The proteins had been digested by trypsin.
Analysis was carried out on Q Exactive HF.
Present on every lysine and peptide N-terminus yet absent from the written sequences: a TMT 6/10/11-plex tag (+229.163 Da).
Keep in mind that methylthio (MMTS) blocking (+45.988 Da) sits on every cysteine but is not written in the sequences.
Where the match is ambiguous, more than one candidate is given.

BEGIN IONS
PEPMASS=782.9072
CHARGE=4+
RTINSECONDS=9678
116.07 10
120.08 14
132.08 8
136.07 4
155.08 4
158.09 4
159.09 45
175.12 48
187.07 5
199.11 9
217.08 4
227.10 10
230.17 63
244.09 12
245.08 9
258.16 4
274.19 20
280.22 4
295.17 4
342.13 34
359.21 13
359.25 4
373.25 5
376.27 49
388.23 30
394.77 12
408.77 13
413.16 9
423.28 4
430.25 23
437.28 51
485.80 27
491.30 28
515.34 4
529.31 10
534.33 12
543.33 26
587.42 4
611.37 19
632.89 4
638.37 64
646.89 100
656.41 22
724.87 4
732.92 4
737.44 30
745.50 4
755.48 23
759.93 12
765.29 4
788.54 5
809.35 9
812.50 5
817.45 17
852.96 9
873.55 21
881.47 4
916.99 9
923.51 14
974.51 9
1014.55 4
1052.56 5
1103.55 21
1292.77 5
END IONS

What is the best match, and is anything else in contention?
KASAGPPPGAPEDAGADEEWVFDK
Probability correct: 99%

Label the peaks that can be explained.
376.27 -> y1 +K; 491.30 -> y2 +D; 638.37 -> y3 +F; 737.44 -> y4 +V; 923.51 -> y5 +W; 1052.56 -> y6 +E; 587.42 -> b1 +K; 745.50 -> b3 +AS; 373.25 -> b3 2+; 408.77 -> b4 2+ +A; 873.55 -> b5 +G; 437.28 -> b5 2+; 485.80 -> b6 2+ +P; 534.33 -> b7 2+ +P; 611.37 -> b9 2+ +PG; 1292.77 -> b10 +A; 646.89 -> b10 2+; 759.93 -> b12 2+ +PE; 817.45 -> b13 2+ +D; 852.96 -> b14 2+ +A; 881.47 -> b15 2+ +G; 916.99 -> b16 2+ +A; 974.51 -> b17 2+ +D; 1103.55 -> b19 2+ +EE; 155.08 -> internal GP; 187.07 -> internal DA; 199.11 -> internal PE-CO; 217.08 -> internal ED-CO; 227.10 -> internal PE; 244.09 -> internal DAG; 245.08 -> internal ED; 342.13 -> internal PED; 413.16 -> internal APED; 120.08 -> imm(F); 159.09 -> imm(W); 230.17 -> tag ion

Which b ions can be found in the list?
b1, b3, b4, b5, b6, b7, b9, b10, b12, b13, b14, b15, b16, b17 and b19.

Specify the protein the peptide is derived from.
Myosin-binding protein C, cardiac-type (Mybpc3, P56741, Rattus norvegicus), residues 692 to 715.

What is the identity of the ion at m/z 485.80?
The ion b6 2+ accounts for m/z 485.80: the first 6 residues (KASAGP), charge 2+.

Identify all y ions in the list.
y1, y2, y3, y4, y5 and y6.